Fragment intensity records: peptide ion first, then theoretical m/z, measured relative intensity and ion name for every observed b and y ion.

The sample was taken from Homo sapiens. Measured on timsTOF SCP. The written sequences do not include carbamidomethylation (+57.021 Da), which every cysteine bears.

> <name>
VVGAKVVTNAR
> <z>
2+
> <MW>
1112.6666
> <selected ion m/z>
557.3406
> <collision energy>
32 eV
peak,mz,norm. int.,Annotation
1,246.156,333,y2
2,256.166,409,b3
3,327.203,379,b4
4,360.199,303,y3
5,455.298,462,b5
6,461.247,272,y4
7,554.366,295,b6
8,560.315,719,y5
9,659.383,999,y6
10,787.478,265,y7
11,858.516,356,y8
12,915.537,484,y9
13,1014.605,462,y10
//

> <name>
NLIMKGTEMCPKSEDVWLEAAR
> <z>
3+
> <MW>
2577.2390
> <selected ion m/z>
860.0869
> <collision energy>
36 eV
peak,mz,norm. int.,Annotation
1,228.134,601,b2
2,317.193,427,y3
3,341.218,760,b3
4,446.236,319,y4
5,472.259,166,b4
6,559.320,362,y5
7,589.772,948,b10 2+
8,600.354,217,b5
9,700.862,637,y12 2+
10,745.399,290,y6
11,745.862,355,b13 2+
12,758.423,152,b7
13,810.383,195,b14 2+
14,844.468,80,y7
15,887.466,65,b8
16,910.919,405,y15 2+
17,917.431,369,b16 2+
18,959.495,65,y8
19,989.953,586,y17 2+
20,1018.506,340,b9
21,1054.001,348,y18 2+
22,1088.537,253,y9
23,1119.521,999,y19 2+
24,1167.052,514,b20 2+
25,1176.063,369,y20 2+
26,1178.537,369,b10
27,1400.717,80,y12
//

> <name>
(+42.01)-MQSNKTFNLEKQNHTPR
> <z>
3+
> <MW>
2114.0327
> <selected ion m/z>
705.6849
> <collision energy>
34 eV
peak,mz,norm. int.,Annotation
1,255.643,300,y4 2+
2,272.172,370,y2
3,302.117,564,b2
4,373.219,482,y3
5,389.149,223,b3
6,440.741,729,y7 2+
7,505.262,376,y8 2+
8,510.278,306,y4
9,553.769,170,b9 2+
10,561.804,811,y9 2+
11,618.290,441,b10 2+
12,618.826,282,y10 2+
13,624.321,300,y5
14,692.360,282,y11 2+
15,732.334,153,b6
16,742.884,259,y12 2+
17,746.367,288,b12 2+
18,752.380,999,y6
19,803.388,417,b13 2+
20,806.931,394,y13 2+
21,863.953,382,y14 2+
22,871.918,241,b14 2+
23,879.403,229,b7
24,880.475,165,y7
25,907.469,405,y15 2+
26,922.441,505,b15 2+
27,971.498,335,y16 2+
28,1009.517,65,y8
29,1236.644,59,y10
30,1484.760,118,y12
//

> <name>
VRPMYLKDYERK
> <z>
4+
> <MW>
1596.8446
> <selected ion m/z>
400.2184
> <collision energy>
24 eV
peak,mz,norm. int.,Annotation
1,256.177,801,b2
2,303.214,252,y2
3,419.725,110,y6 2+
4,432.257,702,y3
5,484.270,724,b4
6,595.320,373,y4
7,647.333,252,b5
8,710.347,99,y5
9,760.417,252,b6
10,838.442,999,y6
//

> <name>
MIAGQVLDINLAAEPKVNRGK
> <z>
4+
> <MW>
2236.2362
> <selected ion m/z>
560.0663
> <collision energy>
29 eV
peak,mz,norm. int.,Annotation
1,245.132,320,b2
2,316.169,492,b3
3,373.190,716,b4
4,399.751,581,y7 2+
5,464.272,626,y8 2+
6,474.278,246,y4
7,499.791,507,y9 2+
8,501.249,790,b5
9,535.309,858,y10 2+
10,573.347,999,y5
11,591.851,716,y11 2+
12,600.317,373,b6
13,648.873,432,y12 2+
14,705.415,954,y13 2+
15,713.401,380,b7
16,762.928,462,y14 2+
17,798.494,500,y7
18,819.470,693,y15 2+
19,828.428,708,b8
20,927.537,373,y8
21,998.574,171,y9
22,1069.611,149,y10
//

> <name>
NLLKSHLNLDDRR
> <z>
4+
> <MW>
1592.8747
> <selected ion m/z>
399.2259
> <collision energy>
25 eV
peak,mz,norm. int.,Annotation
1,223.627,153,y3 2+
2,331.220,361,y2
3,337.683,590,y5 2+
4,341.218,361,b3
5,394.704,999,y6 2+
6,446.247,389,y3
7,451.246,659,y7 2+
8,519.776,347,y8 2+
9,561.274,354,y4
10,563.292,763,y9 2+
11,627.339,430,y10 2+
12,632.338,603,b11 2+
13,901.485,243,y7
//

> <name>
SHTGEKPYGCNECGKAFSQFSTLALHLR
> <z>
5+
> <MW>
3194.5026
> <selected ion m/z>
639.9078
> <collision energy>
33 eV
peak,mz,norm. int.,Annotation
1,288.203,500,y2
2,326.146,368,b3
3,369.182,375,b7 2+
4,383.167,472,b4
5,425.262,576,y3
6,450.714,416,b8 2+
7,538.346,527,y4
8,593.341,715,y10 2+
9,609.383,999,y5
10,616.262,458,b11 2+
11,636.857,430,y11 2+
12,640.305,243,b6
13,680.783,416,b12 2+
14,722.467,603,y6
15,789.309,361,b14 2+
16,823.515,250,y7
17,853.357,562,b15 2+
18,888.875,180,b16 2+
19,910.547,257,y8
20,1057.615,132,y9
//

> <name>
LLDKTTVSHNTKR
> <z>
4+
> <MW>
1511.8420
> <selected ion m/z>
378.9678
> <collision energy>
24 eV
peak,mz,norm. int.,Annotation
1,286.176,687,b5 2+
2,328.185,303,y5 2+
3,371.701,839,y6 2+
4,421.236,455,y7 2+
5,471.759,89,y8 2+
6,518.305,598,y4
7,522.283,999,y9 2+
8,655.363,196,y5
9,742.395,366,y6
10,841.464,321,y7
11,1043.559,553,y9
//

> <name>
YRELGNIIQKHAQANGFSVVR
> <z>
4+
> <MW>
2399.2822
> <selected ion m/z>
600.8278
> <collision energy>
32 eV
peak,mz,norm. int.,Annotation
1,320.172,522,b2
2,373.256,405,y3
3,449.214,396,b3
4,460.288,522,y4
5,480.269,477,b8 2+
6,544.298,477,b9 2+
7,562.298,783,b4
8,593.310,198,y11 2+
9,607.356,954,y5
10,619.320,459,b5
11,664.378,333,y6
12,676.875,486,b11 2+
13,712.394,315,b12 2+
14,721.387,531,y13 2+
15,733.363,576,b6
16,776.423,306,b13 2+
17,777.929,720,y14 2+
18,778.421,450,y7
19,811.942,999,b14 2+
20,834.471,576,y15 2+
21,846.447,531,b7
22,849.458,261,y8
23,891.492,459,y16 2+
24,897.474,549,b16 2+
25,959.531,918,b8
26,976.545,360,y18 2+
27,1048.553,189,y10
//

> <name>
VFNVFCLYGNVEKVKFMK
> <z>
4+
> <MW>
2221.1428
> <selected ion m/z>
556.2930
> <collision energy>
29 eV
peak,mz,norm. int.,Annotation
1,247.144,226,b2
2,278.153,64,y2
3,361.187,438,b3
4,425.222,445,y3
5,460.255,206,b4
6,504.799,374,y8 2+
7,553.317,458,y4
8,590.331,548,y10 2+
9,607.324,251,b5
10,652.385,284,y5
11,671.863,541,y11 2+
12,728.405,374,y12 2+
13,767.354,264,b6
14,780.480,393,y6
15,808.420,999,y13 2+
16,880.439,239,b7
17,909.523,148,y7
//

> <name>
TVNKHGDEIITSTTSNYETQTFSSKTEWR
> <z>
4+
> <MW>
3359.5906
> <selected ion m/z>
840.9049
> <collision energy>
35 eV
peak,mz,norm. int.,Annotation
1,315.166,39,b3
2,361.198,278,y2
3,376.688,257,b7 2+
4,441.209,531,b8 2+
5,443.261,169,b4
6,447.227,320,y7 2+
7,490.241,134,y3
8,497.751,999,b9 2+
9,520.762,222,y8 2+
10,554.293,387,b10 2+
11,571.285,485,y9 2+
12,580.320,165,b5
13,591.289,338,y4
14,604.817,686,b11 2+
15,635.315,292,y10 2+
16,637.342,239,b6
17,648.333,324,b12 2+
18,685.839,239,y11 2+
19,698.857,823,b13 2+
20,719.383,81,y5
21,749.381,127,b14 2+
22,750.360,179,y12 2+
23,752.369,211,b7
24,792.897,123,b15 2+
25,806.416,257,y6
26,831.892,281,y13 2+
27,849.918,440,b16 2+
28,881.411,419,b8
29,888.913,348,y14 2+
30,893.448,355,y7
31,931.450,123,b17 2+
32,932.429,362,y15 2+
33,982.953,289,y16 2+
34,994.495,253,b9
35,1033.477,267,y17 2+
36,1040.516,77,y8
37,1076.993,380,y18 2+
38,1107.579,229,b10
39,1110.524,165,b20 2+
40,1127.517,162,y19 2+
41,1141.564,88,y9
42,1184.059,137,y20 2+
43,1269.622,137,y10
//

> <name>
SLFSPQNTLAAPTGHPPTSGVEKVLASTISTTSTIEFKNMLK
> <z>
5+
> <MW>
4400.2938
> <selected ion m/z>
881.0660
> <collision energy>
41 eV
peak,mz,norm. int.,Annotation
1,348.192,318,b3
2,391.237,407,y3
3,435.224,548,b4
4,505.280,607,y4
5,511.789,614,y8 2+
6,532.277,451,b5
7,562.313,999,y9 2+
8,633.375,244,y5
9,706.876,503,y12 2+
10,750.392,577,y13 2+
11,774.378,170,b7
12,780.444,259,y6
13,806.934,281,y14 2+
14,857.458,674,y15 2+
15,875.426,192,b8
16,900.974,577,y16 2+
17,909.486,385,y7
18,936.493,392,y17 2+
19,988.510,74,b9
20,993.035,326,y18 2+
21,1022.570,266,y8
22,1042.569,163,y19 2+
23,1210.650,377,y10
24,1311.698,259,y11
//

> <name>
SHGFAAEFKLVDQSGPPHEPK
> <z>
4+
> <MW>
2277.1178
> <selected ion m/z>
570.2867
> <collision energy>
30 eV
peak,mz,norm. int.,Annotation
1,282.120,495,b3
2,373.208,604,y3
3,381.201,999,y7 2+
4,429.188,403,b4
5,488.746,495,y9 2+
6,500.225,479,b5
7,510.267,453,y4
8,544.780,445,b10 2+
9,546.259,361,y10 2+
10,571.262,697,b6
11,595.794,604,y11 2+
12,607.320,369,y5
13,651.828,588,b12 2+
14,652.336,470,y12 2+
15,700.305,277,b7
16,704.373,168,y6
17,715.857,907,b13 2+
18,716.383,537,y13 2+
19,761.394,336,y7
20,787.884,730,b15 2+
21,789.917,579,y14 2+
22,847.373,613,b8
23,848.426,76,y8
24,889.957,311,y16 2+
25,925.476,285,y17 2+
26,976.485,160,y9
27,1091.512,294,y10
//